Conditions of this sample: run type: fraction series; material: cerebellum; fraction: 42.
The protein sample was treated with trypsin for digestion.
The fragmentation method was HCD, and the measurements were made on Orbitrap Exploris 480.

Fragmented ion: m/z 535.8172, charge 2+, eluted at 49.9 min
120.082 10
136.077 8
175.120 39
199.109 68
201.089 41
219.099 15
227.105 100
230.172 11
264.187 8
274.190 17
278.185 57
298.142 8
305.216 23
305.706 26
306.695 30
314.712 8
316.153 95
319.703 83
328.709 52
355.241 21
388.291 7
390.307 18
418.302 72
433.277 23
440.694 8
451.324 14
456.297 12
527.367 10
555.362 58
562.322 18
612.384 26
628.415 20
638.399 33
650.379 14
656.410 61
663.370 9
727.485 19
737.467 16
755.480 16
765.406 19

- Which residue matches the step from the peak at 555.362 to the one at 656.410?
  Subtraction gives 101.048, which matches the residue mass of threonine (T) (101.048).

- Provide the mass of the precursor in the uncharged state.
  1069.620 Da, found by subtracting 1.00728 from the m/z and multiplying the difference by 2.

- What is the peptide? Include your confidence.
  (tmtpro)-LHTVPEA (confidence 99%)

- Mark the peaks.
  y2 = 219.099, y3 = 316.153, b1 = 418.302, b2 = 555.362, b3 = 656.410, b4 = 755.480, y2-H2O = 201.089, y3-H2O = 298.142, b3-H2O = 638.399, b4-H2O = 737.467, a1 = 390.307, a2 = 527.367, a3 = 628.415, a4 = 727.485, tag ion = 305.216

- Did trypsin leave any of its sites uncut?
  Zero.

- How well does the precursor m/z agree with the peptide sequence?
  The error is +9.9 ppm relative to the theoretical m/z of 535.8119.